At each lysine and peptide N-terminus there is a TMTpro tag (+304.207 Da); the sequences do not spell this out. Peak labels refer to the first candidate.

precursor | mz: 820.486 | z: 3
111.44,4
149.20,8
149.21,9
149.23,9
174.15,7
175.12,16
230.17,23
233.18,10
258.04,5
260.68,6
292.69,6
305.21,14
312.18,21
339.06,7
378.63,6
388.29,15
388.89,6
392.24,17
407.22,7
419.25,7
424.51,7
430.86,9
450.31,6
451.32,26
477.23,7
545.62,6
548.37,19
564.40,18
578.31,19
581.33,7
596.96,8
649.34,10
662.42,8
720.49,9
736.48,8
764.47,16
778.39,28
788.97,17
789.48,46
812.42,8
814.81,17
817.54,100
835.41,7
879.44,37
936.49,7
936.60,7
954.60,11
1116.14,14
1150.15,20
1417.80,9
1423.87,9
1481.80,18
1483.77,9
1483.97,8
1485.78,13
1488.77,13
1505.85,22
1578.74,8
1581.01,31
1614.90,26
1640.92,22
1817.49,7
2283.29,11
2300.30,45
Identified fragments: 451.32 is y1, 564.40 is y2, 720.49 is y4, 817.54 is y5, 954.60 is y6, 1483.97 is y8, 1581.01 is y9, 392.24 is b1, 578.31 is b3, 649.34 is b4, 778.39 is b5, 879.44 is b6, 1505.85 is b9, 814.81 is precursor-NH3+++, 764.47 is int PPKH, 305.21 is intact tag
Best candidate: SGEAETPPKHPGVLK
P(correct): 99%
PTMs: only the fixed ones | Monoisotopic mass: 2458.4365 Da | Intensity explained: 40% | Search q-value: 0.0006 | Protein's organism: Mus musculus | Residues whose order the peaks leave open: G2-E3, P8-K9, G12-V13

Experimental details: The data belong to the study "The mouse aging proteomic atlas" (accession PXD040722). The material is from Mus musculus. Proteomic atlas of aging across eight mouse tissues (aorta, brain, heart, kidney, liver, lung, gastrocnemius muscle, abdominal skin) from male mice aged 6, 15, 24 and 30 months, with 4 biological replicates per age. Whole-tissue lysates and, for five tissues, a low-soluble protein-enriched fraction were analysed with TMT16plex labelling, so each multiplexed run combines all ages. Conditions of this sample: strain: C57BL/6J; genotype: wild type; mixed in run: ages 6, 15, 24 and 30 months. The protease used was trypsin. Analysis was carried out on Orbitrap Fusion Lumos.